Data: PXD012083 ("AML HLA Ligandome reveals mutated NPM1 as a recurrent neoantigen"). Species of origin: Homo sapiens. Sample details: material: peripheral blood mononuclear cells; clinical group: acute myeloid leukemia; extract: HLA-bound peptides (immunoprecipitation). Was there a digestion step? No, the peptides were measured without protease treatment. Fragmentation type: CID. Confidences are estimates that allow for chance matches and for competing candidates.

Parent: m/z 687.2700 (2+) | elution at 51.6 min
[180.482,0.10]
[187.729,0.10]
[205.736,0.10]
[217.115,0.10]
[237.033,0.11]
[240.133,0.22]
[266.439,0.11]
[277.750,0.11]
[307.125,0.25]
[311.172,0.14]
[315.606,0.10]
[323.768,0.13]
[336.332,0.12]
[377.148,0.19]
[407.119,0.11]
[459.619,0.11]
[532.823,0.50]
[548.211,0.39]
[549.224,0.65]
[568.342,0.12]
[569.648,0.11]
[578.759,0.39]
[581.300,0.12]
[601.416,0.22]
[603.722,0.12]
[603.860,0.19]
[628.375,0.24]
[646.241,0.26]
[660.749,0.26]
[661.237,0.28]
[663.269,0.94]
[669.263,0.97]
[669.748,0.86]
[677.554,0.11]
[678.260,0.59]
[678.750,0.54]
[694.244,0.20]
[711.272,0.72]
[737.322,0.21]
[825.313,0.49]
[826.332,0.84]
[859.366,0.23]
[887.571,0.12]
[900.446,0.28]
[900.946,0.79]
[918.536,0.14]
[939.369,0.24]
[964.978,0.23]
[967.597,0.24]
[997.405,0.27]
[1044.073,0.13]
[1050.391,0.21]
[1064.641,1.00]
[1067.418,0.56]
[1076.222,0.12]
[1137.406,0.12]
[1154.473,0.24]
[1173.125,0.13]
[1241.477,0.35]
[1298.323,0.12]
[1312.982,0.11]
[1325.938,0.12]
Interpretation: NDFGNYNNQSSN
Match probability: 99%
Other candidates: -
Monoisotopic mass: 1372.5280 Da; Intensity explained: 44%; Neutral mass: 1372.525 Da; Order not shown by the fragments: N1-F3, G4-N5
Peak annotations:
307.13	y3+
549.22	y5+
663.27	y6+
826.33	y7+
997.41	y9+
377.15	b3+
548.21	b5+
711.27	b6+
825.31	b7+
939.37	b8+
1067.42	b9+
1154.47	b10+
1241.48	b11+
646.24	y6-NH3+
694.24	b6-NH3+
1050.39	b9-NH3+
1137.41	b10-NH3+
678.26	precursor-H2O++
678.75	precursor-NH3++